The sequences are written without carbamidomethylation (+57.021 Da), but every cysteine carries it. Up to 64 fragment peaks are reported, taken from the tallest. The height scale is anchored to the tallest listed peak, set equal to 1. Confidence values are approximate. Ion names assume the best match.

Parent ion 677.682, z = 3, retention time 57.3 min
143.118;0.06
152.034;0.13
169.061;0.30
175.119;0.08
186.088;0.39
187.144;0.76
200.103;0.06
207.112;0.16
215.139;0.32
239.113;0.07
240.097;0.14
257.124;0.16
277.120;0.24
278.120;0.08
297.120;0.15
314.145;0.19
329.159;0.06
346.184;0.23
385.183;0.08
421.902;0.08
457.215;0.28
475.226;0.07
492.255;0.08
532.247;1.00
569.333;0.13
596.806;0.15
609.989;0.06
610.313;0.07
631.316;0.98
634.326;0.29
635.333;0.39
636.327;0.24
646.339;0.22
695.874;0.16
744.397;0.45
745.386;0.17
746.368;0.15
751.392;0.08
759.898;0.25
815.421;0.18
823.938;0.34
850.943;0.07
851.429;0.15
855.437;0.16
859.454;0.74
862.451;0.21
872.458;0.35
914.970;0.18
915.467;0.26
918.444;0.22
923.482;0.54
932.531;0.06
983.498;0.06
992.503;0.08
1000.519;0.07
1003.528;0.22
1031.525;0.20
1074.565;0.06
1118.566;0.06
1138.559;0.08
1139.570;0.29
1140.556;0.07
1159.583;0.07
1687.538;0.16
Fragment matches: nothing assigned
Sequence: not identified
Precursor neutral mass: 2030.024 Da

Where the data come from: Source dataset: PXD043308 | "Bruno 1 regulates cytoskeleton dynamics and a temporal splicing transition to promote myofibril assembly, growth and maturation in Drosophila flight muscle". This sample is of Drosophila melanogaster origin. Conditions of this sample: material: flight muscle. The protease used was trypsin. The instrument was Q Exactive HF, and the fragmentation method was HCD.